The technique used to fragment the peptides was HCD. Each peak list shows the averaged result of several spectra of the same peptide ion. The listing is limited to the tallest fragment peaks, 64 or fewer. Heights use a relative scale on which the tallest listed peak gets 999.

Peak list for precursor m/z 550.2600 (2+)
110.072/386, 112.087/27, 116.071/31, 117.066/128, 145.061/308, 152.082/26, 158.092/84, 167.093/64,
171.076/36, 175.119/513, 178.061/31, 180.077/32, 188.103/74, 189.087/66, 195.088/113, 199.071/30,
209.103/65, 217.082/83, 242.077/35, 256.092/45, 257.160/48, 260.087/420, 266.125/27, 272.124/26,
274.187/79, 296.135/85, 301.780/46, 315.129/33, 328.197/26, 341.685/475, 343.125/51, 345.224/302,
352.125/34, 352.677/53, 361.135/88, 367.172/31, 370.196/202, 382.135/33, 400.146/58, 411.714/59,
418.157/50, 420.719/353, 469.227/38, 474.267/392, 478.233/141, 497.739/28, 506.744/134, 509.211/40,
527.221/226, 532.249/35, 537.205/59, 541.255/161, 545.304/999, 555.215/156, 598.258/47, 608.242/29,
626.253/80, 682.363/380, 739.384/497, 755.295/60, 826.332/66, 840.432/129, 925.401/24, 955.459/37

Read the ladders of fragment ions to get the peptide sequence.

Precursor (2+) at m/z 550.2600: neutral mass 1098.505 Da.

y series, read from the C-terminus, beginning at water plus a proton (19.018):
y1 175.119: +156.101 = R
y2 274.187: +99.068 = V
y3 345.224: +71.037 = A
y4 474.267: +129.043 = E
y5 545.304: +71.037 = A
y6 682.363: +137.059 = H
y7 739.384: +57.021 = G
y8 840.432: +101.048 = T
y9 955.459: +115.027 = D
From the last y ion up to MH+: 144.05 = maybe G + S; order not shown

b series, read from the N-terminus, starting from a proton (1.007):
b2 145.061: +144.054 = maybe G + S; order not shown
b3 260.087: +115.026 = D
b4 361.135: +101.048 = T
b5 418.157: +57.022 = G
b6 555.215: +137.058 = H
b7 626.253: +71.038 = A
b8 755.295: +129.042 = E
b9 826.332: +71.037 = A
b10 925.401: +99.069 = V
Last b -> MH+ - H2O (whole peptide): 156.10 = R

That gives [144.054 Da]DTGHAEAVR; these steps do not settle the rest.

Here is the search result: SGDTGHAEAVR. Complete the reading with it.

Gap 144.054 -> SG (144.053)
The whole peptide comes to 1098.505 Da, against 1098.505 measured.

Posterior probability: 0.99
Peak labels:
imm. H	110.072
imm. R-NH3	112.087
a2	117.066
b2	145.061
y1-NH3	158.092
GH-CO internal	167.093
y1	175.119
DT-CO internal	189.087
GH internal	195.088
DT-H2O internal	199.071
HA internal	209.103
DT internal	217.082
b3-H2O	242.077
y2-NH3	257.160
b3	260.087
GHA internal	266.125
AEA internal	272.124
y2	274.187
TGH internal	296.135
y3-NH3	328.197
y6^2	341.685
b4-H2O	343.125
y3	345.224
b4	361.135
TGHA internal	367.172
y7^2	370.196
b5-H2O	400.146
y8-H2O^2	411.714
b5	418.157
y8^2	420.719
y9-H2O^2	469.227
y4	474.267
y9^2	478.233
y10-H2O^2	497.739
y10^2	506.744
a6	527.221
b6-H2O	537.205
precursor-H2O^2	541.255
y5	545.304
b6	555.215
a7	598.258
b7-H2O	608.242
b7	626.253
y6	682.363
y7	739.384
b8	755.295
b9	826.332
y8	840.432
b10	925.401
y9	955.459